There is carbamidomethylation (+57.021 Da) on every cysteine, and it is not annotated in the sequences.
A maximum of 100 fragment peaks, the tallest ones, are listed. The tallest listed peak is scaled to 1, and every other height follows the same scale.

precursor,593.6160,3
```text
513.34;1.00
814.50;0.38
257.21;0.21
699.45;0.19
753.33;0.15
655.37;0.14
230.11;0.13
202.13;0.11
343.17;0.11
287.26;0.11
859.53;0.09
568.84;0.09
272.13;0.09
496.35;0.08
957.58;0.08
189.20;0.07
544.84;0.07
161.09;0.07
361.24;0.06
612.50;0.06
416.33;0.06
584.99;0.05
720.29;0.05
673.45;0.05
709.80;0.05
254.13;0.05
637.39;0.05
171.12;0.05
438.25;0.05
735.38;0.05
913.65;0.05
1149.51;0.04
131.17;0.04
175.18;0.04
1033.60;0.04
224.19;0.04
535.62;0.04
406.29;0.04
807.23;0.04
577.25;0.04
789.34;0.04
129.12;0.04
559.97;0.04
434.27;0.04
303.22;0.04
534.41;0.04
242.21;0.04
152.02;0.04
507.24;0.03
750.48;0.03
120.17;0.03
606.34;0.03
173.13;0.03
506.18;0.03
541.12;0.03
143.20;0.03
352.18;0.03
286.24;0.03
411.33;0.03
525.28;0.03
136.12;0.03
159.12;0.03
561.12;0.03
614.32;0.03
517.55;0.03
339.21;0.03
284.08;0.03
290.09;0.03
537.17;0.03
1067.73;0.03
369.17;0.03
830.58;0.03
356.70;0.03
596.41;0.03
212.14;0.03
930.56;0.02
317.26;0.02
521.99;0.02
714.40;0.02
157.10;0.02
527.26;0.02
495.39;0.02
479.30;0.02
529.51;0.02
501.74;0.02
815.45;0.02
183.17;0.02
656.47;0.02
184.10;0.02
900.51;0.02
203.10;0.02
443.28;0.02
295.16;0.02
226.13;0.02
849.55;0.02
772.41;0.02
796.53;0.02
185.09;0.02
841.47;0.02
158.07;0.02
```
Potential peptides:
* TSTAPSS(ph)PGVDSVPLQR (95%)
Mods: phosphorylation on S7 | Molecular formula: C71H120N21O30P | Monoisotopic mass: 1777.8248 Da | From protein: Catenin delta-2 (CTNND2, Q9UQB3) | Residues: 455-471 | Species: Homo sapiens | Neutral mass: 1777.826 Da | Order not shown by the fragments: T1-S2, P5-S7, P8-G9, S12-V13
Fragment annotation: 513.34 y4, 814.50 y7, 257.21 y4^2, 699.45 y6, 343.17 b4-H2O, 568.84 y11-H3PO4^2, 272.13 b3-H2O, 496.35 y4-NH3, 189.20 b2, 361.24 b4, 416.33 y3, 171.12 b2-H2O, 913.65 y8, 175.18 y1, 303.22 y2, 286.24 y2-NH3, 614.32 b7-H3PO4, 290.09 b3, 1067.73 y10, 527.26 b6-H2O, 495.39 y4-H2O, 815.45 y7+i

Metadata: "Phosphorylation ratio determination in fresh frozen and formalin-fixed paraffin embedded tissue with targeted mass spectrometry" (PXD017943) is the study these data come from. The analysed material came from Homo sapiens. Conditions of this sample: material: fresh frozen brain tissue; clinical group: glioblastoma multiforme. The mass spectrometer used for acquisition was Orbitrap Fusion Lumos. Fragment tolerance: 0.5 m/z.